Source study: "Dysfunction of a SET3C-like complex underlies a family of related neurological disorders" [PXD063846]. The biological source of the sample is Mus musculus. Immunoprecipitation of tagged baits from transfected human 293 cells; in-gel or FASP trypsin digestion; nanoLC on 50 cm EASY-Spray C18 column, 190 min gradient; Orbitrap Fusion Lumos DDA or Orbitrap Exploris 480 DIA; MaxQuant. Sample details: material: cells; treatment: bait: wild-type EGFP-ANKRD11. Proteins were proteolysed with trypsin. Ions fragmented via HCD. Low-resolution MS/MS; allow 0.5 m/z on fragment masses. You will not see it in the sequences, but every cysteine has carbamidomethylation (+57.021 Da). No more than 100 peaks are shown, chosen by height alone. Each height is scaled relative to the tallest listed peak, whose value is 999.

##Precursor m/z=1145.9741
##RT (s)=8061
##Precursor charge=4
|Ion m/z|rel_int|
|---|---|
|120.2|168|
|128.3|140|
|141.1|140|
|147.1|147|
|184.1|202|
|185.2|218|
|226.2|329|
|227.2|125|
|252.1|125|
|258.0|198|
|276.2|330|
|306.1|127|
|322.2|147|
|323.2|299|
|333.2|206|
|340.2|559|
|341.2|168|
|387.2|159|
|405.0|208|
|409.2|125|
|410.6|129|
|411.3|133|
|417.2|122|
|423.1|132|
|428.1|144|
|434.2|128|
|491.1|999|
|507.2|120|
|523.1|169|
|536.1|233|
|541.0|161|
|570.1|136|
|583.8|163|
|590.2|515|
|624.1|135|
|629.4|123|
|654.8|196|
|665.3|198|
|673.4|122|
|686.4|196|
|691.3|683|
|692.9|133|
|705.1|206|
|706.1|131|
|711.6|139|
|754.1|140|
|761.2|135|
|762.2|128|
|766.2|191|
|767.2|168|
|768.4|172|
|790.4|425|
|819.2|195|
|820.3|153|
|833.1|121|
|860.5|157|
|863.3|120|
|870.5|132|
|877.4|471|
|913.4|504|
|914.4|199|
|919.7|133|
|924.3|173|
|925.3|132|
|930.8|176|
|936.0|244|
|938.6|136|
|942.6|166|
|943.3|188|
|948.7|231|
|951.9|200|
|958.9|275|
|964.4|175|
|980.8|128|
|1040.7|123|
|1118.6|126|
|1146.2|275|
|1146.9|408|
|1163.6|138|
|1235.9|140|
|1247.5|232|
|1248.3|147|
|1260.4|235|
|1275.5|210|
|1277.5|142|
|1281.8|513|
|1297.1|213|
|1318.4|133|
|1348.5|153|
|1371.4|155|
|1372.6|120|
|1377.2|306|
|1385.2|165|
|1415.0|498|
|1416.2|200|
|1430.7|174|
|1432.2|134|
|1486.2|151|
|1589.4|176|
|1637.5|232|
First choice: NPQNSAQTADGSHCAVSDVEM[Oxidation]QEHYDEFFEEVFTEMEEK
Estimated probability: 90%
Modifications: oxidation on M21 | Chemical formula: C192H278N50O75S3 | Precursor error: +0.7 ppm | Intensity explained: 22% | Backbone bonds with an ion: 9 of 38 | Protein: U2 small nuclear ribonucleoprotein auxiliary factor (U2AF) 1 (U2af1, G3UW94) | Order not fixed by the main ion series: N1-Q3, N4-H13, C14-D18, V19-V32, M36-E37
Peak assignments: immonium F = 120.2 | y1 = 147.1 | a2 = 184.1 | y2 = 276.2 | b3-H2O = 322.2 | b3-NH3 = 323.2 | y5^2+ = 333.2 | b3 = 340.2 | y3-H2O = 387.2 | y4 = 536.1 | b13^2+ = 654.8 | y5 = 665.3 | y6 = 766.2 | y7 = 913.4 | y7 13C = 914.4 | y21^2+ = 1371.4 | y36^3+ = 1415.0 | y26^2+ = 1637.5